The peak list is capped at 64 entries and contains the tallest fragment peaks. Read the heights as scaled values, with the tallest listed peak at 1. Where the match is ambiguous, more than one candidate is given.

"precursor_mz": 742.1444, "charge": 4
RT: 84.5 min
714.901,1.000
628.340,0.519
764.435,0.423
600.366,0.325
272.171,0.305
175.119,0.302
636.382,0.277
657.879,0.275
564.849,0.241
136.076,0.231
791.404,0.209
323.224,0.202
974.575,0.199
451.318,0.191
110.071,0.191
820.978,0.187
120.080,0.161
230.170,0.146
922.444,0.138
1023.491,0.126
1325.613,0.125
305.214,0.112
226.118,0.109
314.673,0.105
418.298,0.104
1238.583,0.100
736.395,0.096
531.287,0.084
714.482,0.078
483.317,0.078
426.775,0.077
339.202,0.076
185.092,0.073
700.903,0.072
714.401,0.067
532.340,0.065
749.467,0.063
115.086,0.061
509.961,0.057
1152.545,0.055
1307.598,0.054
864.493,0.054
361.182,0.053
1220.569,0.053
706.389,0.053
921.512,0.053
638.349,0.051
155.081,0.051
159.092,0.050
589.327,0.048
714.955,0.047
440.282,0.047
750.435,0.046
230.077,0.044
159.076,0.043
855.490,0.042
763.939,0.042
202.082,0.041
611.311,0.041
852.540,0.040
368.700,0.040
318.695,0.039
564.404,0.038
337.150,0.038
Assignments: imm Y at 136.076, PG internal at 155.081, GT internal at 159.076, y1 at 175.119, SGG internal at 202.082, N[Deamidated]N internal at 230.077, intact tag at 305.214, y6^2 at 314.673, PGIA internal at 339.202, y3 at 361.182, b2^2 at 426.775, b3^2 at 483.317, y5 at 531.287, b4^2 at 564.849, b5^2 at 600.366, y6-17 at 611.311, y6 at 628.340, b6^2 at 657.879, b7-17^2 at 706.389, b7^2 at 714.901, b8^2 at 764.435, y7 at 791.404, b9^2 at 820.978, b2 at 852.540, b10-18^2 at 855.490, b10^2 at 864.493, b12^2 at 921.512, y8 at 922.444, y9 at 1023.491, y12-18 at 1220.569, y12 at 1238.583, y13-18 at 1307.598, y13 at 1325.613
Candidate: [TMTpro]-K[TMTpro]DLYAN[Deamidated]NVLSGGTTMYPGIADR 90%; else [TMTpro]-K[TMTpro]DLYANN[Deamidated]VLSGGTTMYPGIADR 5%
PTMs: a TMTpro tag on the N-terminus, a TMTpro tag on K1 and deamidation on N6
Formula: C118[13C]14H211N29[15N]4O41S
Monoisotopic mass: 2964.5512 Da
Explained intensity: 64%
Bonds covered: 17 of 21
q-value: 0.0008
Measured neutral mass: 2964.548 Da

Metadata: This sample is of Homo sapiens origin. Enzyme: trypsin. Acquired on Orbitrap Exploris 480 with HCD.